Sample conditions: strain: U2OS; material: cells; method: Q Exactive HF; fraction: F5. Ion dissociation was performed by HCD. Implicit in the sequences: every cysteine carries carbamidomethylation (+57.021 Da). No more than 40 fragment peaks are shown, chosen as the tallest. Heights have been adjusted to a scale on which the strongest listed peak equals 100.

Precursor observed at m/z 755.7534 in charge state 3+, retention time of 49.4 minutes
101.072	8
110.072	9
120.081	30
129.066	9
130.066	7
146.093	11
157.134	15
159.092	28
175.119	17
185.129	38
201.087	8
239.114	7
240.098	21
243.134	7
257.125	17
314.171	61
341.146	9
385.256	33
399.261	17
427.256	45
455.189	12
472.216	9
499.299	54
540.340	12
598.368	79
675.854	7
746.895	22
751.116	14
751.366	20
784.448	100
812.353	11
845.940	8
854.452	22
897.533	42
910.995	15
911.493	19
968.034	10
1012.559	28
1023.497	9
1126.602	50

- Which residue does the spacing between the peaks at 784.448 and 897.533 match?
  Observed 113.085, residue mass 113.084, matched to leucine or isoleucine (L/I).

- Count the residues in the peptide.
  The peptide is 19 residues long.

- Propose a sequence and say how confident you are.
  EADRIAEIIKNDLWVNPLR
Estimated probability: 0.99

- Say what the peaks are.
  y6 = 784.448 | y5 = 598.368 | internal IAE = 314.171 | y4 = 499.299 | y9 = 1126.602 | internal IAEI = 427.256 | y7 = 897.533 | internal IA = 185.129 | y3 = 385.256 | y8 = 1012.559 | imm(W) = 159.092 | y1 = 175.119 | internal IA-CO = 157.134 | b4-NH3 = 455.189 | b4 = 472.216 | b2 = 201.087 | b12-H2O++ = 675.854 | internal EI = 243.134

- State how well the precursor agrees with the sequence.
  With a calculated m/z of 755.7498, the error comes to +4.7 ppm.

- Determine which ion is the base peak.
  The peak at m/z 784.448 belongs to y6, i.e. the last 6 residues (WVNPLR), charge 1+.

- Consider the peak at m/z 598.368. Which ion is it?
  It is y5 at m/z 598.368: the last 5 residues (VNPLR), charge 1+.

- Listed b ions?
  b2 and b4.